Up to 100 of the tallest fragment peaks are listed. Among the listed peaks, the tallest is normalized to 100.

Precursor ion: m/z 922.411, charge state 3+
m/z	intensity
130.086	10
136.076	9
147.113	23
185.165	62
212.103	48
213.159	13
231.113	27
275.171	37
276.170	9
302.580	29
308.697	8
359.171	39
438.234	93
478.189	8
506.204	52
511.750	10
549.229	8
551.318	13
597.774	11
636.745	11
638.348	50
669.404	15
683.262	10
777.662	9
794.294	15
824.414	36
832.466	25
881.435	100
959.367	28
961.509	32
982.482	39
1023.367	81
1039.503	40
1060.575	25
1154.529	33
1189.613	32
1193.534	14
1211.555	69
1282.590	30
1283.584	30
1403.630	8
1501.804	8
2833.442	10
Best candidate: VIPNFM[Oxidation]C[Carbamidomethyl]QGGDFTAGN[Deamidated]GTGGESIYGAK (confidence 0.98)
Modifications: oxidation on M6, carbamidomethylation on C7 and deamidation on N16 | Calculated monoisotopic mass: 2764.2109 Da | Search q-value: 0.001 | Taxon: Cajanus cajan | Measured neutral mass: 2764.211 Da
Fragment annotation: 130.086 y1-NH3, 136.076 imm Y, 147.113 y1, 185.165 a2, 212.103 internal-PN, 213.159 b2, 275.171 y3, 359.171 internal-PNF, 438.234 y4, 506.204 internal-PNFM[Oxidation], 551.318 y5, 638.348 y6, 794.294 internal-PNFM[Oxidation]C[Carbamidomethyl]Q, 824.414 y8, 881.435 y9, 982.482 y10, 1039.503 y11, 1154.529 y12, 1193.534 y13-H2O, 1211.555 y13, 1282.590 y14, 1283.584 y14 isotope

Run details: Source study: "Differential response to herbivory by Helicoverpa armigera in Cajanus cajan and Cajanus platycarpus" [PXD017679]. The sample originates from Cajanus cajan. The protease here was trypsin. Tandem mass spectra were obtained on Q Exactive HF.